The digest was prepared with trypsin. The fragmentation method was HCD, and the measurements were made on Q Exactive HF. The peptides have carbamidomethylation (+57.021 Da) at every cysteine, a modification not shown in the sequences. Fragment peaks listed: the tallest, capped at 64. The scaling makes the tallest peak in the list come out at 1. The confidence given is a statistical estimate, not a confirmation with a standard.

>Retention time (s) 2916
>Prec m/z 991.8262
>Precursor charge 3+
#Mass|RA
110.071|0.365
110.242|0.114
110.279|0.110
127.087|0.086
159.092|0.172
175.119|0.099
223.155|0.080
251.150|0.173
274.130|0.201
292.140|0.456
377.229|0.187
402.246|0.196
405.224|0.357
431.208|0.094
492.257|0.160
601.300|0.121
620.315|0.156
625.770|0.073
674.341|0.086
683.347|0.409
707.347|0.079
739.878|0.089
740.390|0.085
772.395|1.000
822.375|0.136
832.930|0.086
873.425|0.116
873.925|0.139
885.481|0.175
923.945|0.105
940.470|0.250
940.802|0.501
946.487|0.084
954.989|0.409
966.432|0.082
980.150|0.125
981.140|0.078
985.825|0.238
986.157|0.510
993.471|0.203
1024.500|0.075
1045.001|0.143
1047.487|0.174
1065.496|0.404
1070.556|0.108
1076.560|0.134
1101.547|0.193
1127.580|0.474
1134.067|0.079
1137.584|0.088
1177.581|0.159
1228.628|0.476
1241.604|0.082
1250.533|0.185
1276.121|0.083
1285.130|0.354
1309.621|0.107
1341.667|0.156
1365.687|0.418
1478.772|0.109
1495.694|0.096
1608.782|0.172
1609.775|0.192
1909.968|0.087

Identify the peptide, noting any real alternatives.
GPHLSQSDGSVPFWIHTGNAIPSADQVR
Match confidence: 0.99
Could also be: none

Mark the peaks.
772.395 y7, 986.157 parent-NH3+++, 940.802 y26+++ M+1, 1228.628 y12, 1127.580 y11, 292.140 b3, 1365.687 y13, 683.347 y13++, 954.989 y17++, 1065.496 b11, 110.071 imm(H), 405.224 b4, 1285.130 y24++, 940.470 y26+++, 985.825 parent-H2O+++, 274.130 b3-H2O, 402.246 y3, 1101.547 b21++, 1609.775 b15 M+1, 377.229 a4, 885.481 y8, 1047.487 b11-H2O, 251.150 internal-HL, 1608.782 b15, 159.092 imm(W), 492.257 b5, 1177.581 y22++, 1341.667 y25++, 620.315 b6, 1045.001 b20++, 873.925 b16++ M+1, 822.375 b8, 1076.560 y20++, 873.425 b16++, 1478.772 y14, 1070.556 y10, 1309.621 b13, 923.945 b17++, 175.119 y1, 1495.694 b14, 431.208 internal-PFW, 832.930 y15++, 127.087 a2, 674.341 y13-H2O++, 1276.121 y24-H2O++, 1241.604 y23++, 966.432 b10, 223.155 internal-HL-CO, 1134.067 y21++, 707.347 b7